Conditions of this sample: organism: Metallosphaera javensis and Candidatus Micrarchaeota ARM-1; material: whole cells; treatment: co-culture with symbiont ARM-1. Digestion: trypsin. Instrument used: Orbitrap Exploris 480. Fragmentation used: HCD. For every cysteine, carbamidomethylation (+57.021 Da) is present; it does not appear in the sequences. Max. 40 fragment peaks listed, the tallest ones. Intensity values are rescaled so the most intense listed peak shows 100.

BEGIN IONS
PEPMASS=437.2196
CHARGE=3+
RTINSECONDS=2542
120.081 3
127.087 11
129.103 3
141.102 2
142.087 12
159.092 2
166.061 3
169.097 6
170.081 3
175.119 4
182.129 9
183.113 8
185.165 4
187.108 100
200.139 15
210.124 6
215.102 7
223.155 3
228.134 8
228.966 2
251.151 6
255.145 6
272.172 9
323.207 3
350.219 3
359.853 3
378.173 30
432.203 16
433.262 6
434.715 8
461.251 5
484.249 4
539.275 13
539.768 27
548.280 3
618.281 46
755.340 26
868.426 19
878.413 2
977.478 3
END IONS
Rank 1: DVQVLHWCPR
Estimated confidence: secure, 99%
Chemical formula: C58H88N18O15S
Monoisotopic mass: 1308.6397 Da
Explained intensity: 76%
Bond coverage: 8 of 9
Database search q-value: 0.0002
Observed mass: 1308.637 Da
Matched peaks: 175.119 = y1+, 272.172 = y2+, 432.203 = y3+, 618.281 = y4+, 755.340 = y5+, 378.173 = y5++, 868.426 = y6+, 434.715 = y6++, 484.249 = y7++, 548.280 = y8++, 215.102 = b2+, 255.145 = y2-NH3+, 539.768 = y8-NH3++, 187.108 = a2+, 200.139 = int. VQ-CO, 223.155 = int. LH-CO, 228.134 = int. VQ, 251.151 = int. LH, 350.219 = int. VLH, 159.092 = immonium W